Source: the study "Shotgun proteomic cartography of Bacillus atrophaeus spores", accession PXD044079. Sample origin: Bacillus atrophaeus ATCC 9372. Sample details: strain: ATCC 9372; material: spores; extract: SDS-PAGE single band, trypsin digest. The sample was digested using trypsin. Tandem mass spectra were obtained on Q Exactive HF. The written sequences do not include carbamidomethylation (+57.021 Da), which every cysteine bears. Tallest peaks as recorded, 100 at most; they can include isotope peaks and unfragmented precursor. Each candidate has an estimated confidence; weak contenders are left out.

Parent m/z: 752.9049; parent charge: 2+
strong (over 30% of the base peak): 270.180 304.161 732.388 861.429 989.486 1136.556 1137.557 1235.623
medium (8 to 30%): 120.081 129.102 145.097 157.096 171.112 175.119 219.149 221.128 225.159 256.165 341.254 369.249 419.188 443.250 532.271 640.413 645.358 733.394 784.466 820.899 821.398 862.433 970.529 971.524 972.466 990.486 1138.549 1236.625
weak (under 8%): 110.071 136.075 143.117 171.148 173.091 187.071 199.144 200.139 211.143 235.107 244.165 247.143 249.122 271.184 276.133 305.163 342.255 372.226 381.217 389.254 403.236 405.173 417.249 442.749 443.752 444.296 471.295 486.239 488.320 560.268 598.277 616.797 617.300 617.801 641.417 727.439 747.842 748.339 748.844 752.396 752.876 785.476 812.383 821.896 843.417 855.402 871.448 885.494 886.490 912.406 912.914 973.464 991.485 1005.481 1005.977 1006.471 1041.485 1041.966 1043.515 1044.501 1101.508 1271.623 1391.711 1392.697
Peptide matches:
1. IGVVFQESILDER	99%
Modifications: none; Molecular formula: C67H109N17O22; Mass error: +1.3 ppm; Intensity explained: 68%; Source protein: Nod factor export ATP-binding protein I (BATR1942_00940, A0ABM5LTR4); Taxon: Bacillus atrophaeus; Measured neutral mass: 1503.795 Da; Order taken from the database: none
Labelled peaks:
ion	m/z
y1	175.12
y2	304.16
y3	419.19
y4	532.27
y5	645.36
y6	732.39
y7	861.43
y8	989.49
y9	1136.56
y10	1235.62
y12	1391.71
b2	171.11
b3	270.18
b4	369.25
y8-NH3	972.47
y8-H2O²⁺	486.24
y9-NH3²⁺	560.27
b8-NH3	843.42
a2	143.12
a4	341.25
internal GV-CO	129.10
internal GV	157.10
internal VV-CO	171.15
internal VV	199.14
internal VF-CO	219.15
internal VF	247.14
internal GVV	256.17
internal FQ	276.13
internal GVVF	403.24
internal FQE	405.17
internal ESIL	443.25
imm(F)	120.08
b3 iso1	271.18
y2 iso1	305.16
a4 iso1	342.26
y6 iso1	733.39
y7 iso1	862.43
y8-NH3 iso1	973.46
y8 iso1	990.49
y8 iso2	991.49
y9 iso1	1137.56
y10 iso1	1236.63